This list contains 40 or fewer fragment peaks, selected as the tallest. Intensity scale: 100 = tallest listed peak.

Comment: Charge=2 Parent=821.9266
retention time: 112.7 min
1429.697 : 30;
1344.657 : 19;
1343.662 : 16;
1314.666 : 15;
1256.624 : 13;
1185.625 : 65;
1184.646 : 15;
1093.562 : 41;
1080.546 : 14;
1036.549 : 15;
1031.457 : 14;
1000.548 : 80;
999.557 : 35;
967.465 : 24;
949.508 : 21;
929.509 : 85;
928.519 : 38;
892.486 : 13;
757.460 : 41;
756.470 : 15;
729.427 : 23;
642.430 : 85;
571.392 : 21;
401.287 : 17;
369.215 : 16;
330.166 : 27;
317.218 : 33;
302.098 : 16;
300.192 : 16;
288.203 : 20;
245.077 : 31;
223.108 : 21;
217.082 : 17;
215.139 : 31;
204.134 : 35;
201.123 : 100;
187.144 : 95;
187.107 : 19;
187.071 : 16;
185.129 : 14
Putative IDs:
1. SIVSYGSGYGGNALLGK | 99%
PTMs: none
Monoisotopic mass: 1641.8362 Da
Precursor error: +1.5 ppm
Matched intensity: 30%
Bond coverage: 10 of 16
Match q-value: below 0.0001
Taxon: Chlorobaculum tepidum
Ion assignments: 204.134 [y2]; 317.218 [y3]; 729.427 [y8]; 892.486 [y9]; 949.508 [y10]; 1036.549 [y11]; 1093.562 [y12]; 1256.624 [y13]; 1343.662 [y14]; 201.123 [b2]; 300.192 [b3]; 187.107 [y2-NH3]; 369.215 [b4-H2O]; 1344.657 [y14 isotope]

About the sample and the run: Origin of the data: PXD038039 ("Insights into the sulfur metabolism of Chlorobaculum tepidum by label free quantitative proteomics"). organism=Chlorobaculum tepidum TLS. Experimental condition: material: whole cell lysate; time: 40 hours post incubation. Proteolytic enzyme: trypsin. Ions fragmented via HCD.